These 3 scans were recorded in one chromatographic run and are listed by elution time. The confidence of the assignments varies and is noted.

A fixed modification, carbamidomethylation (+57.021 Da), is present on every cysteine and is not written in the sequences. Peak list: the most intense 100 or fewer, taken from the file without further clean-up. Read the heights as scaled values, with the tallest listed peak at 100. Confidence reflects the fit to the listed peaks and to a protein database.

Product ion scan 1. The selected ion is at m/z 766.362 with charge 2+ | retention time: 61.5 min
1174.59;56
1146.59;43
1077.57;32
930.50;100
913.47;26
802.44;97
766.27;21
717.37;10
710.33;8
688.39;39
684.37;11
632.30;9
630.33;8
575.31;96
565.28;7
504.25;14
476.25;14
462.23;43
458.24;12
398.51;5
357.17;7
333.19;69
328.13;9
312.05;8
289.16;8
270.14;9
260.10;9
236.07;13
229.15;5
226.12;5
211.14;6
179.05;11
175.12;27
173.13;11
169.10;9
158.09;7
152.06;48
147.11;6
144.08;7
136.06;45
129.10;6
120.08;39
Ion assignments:
y1	175.12
y3	333.19
y4	462.23
y5	575.31
y6	688.39
y7	802.44
y8	930.50
y9	1077.57
y1-NH3	158.09
y8-NH3	913.47
y10-H3PO4	1146.59
y11-H3PO4++	630.33
b3-H2O	270.14
b4-H3PO4	357.17
b5-H3PO4	504.25
b6-H3PO4	632.30
p-H3PO4++	717.37
Imm-F	120.08
Likeliest peptide: SSIS(ph)FQNIIEGTR (confidence 95%)
Theoretical neutral mass: 1530.7079 Da; Intensity explained: 66%; Bonds covered: 8 of 12; Order taken from the database: S1-S4, G11-T12

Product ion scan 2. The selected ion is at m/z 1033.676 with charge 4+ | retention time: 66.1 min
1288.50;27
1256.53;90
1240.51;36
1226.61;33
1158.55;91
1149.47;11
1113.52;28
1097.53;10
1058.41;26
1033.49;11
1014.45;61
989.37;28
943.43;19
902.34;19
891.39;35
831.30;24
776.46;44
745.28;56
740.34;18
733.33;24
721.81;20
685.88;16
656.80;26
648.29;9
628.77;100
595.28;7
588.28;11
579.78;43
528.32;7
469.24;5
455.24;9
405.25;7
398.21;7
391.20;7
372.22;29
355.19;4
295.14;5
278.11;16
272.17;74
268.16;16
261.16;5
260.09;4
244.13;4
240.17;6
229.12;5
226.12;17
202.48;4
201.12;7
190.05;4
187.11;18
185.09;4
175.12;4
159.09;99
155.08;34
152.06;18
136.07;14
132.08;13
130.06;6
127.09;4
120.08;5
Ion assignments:
y1	175.12
y2	272.17
y6	831.30
y7	902.34
y8	989.37
y11	1256.53
y11++	628.77
y12++	721.81
b6	745.28
b9	1058.41
y4-H3PO4	455.24
y6-H3PO4	733.33
y8-H3PO4	891.39
y11-H3PO4	1158.55
y11-H3PO4++	579.78
b11-H3PO4	1240.51
int(PG-CO)	127.09
int(PG)	155.08
int(PS)	185.09
int(LS)	201.12
int(ID)	229.12
int(SGD)	260.09
int(PGL)	268.16
int(PGLS)	355.19
Imm-F	120.08
Imm-W	159.09
Likeliest peptide: DTFEHDPSES(ph)IDEFNKSSATSGDIWPGLSAYDNS(ph)PR (confidence 30%); alternatively DTFEHDPSESIDEFNKSS(ph)ATSGDIWPGLSAYDNS(ph)PR (confidence 15%); alternatively DTFEHDPSESIDEFNKS(ph)SATSGDIWPGLSAYDNS(ph)PR (confidence 15%); alternatively DTFEHDPSESIDEFNKSSATS(ph)GDIWPGLSAYDNS(ph)PR (confidence 15%); alternatively anything else (confidence 25%)
Too few site-determining ions to place the modification firmly.

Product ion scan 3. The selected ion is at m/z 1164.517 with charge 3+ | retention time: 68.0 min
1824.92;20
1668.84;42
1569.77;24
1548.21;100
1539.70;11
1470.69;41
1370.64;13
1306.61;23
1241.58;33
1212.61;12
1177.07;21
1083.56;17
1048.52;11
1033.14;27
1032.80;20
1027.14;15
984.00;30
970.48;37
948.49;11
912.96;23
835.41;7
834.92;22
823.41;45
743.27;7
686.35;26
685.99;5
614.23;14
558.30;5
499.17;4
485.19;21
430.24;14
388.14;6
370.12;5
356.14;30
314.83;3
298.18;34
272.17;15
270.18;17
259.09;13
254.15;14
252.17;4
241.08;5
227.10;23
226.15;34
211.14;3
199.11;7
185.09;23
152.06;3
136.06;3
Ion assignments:
y2	272.17
y4	430.24
y5	558.30
y6	686.35
y7	823.41
y8	970.48
y9	1083.56
y10	1212.61
y12	1470.69
y13	1569.77
y14	1668.84
y14++	834.92
y16	1824.92
y16++	912.96
y17++	948.49
y18++	984.00
y19++	1048.52
y23++	1306.61
y27+++	1032.80
y27-H2O++	1539.70
b2-H3PO4	185.09
b3-H3PO4	298.18
int(TP)	199.11
int(IP)	211.14
int(PE)	227.10
int(EE-H2O)	241.08
int(EE)	259.09
int(PEE)	356.14
int(EEE-H2O)	370.12
int(EEE)	388.14
int(PEEE)	485.19
int(PEEEE)	614.23
int(PEEEEE)	743.27
y14++ M+1	835.41
y27+++ M+1	1033.14
Likeliest peptide: TT(ph)IPEEEEEEEEAAGVVVEEELFHQQGTPR (confidence 80%); alternatively T(ph)TIPEEEEEEEEAAGVVVEEELFHQQGTPR (confidence 20%)
Too few site-determining ions to place the modification firmly.

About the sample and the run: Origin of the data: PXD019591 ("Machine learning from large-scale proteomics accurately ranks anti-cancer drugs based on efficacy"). Sample from Homo sapiens. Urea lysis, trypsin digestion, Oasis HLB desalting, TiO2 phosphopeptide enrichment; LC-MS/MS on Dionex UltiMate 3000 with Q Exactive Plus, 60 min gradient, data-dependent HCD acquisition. Sample conditions: material: cancer cell line. Digestion: trypsin. Source instrument: Q Exactive Plus.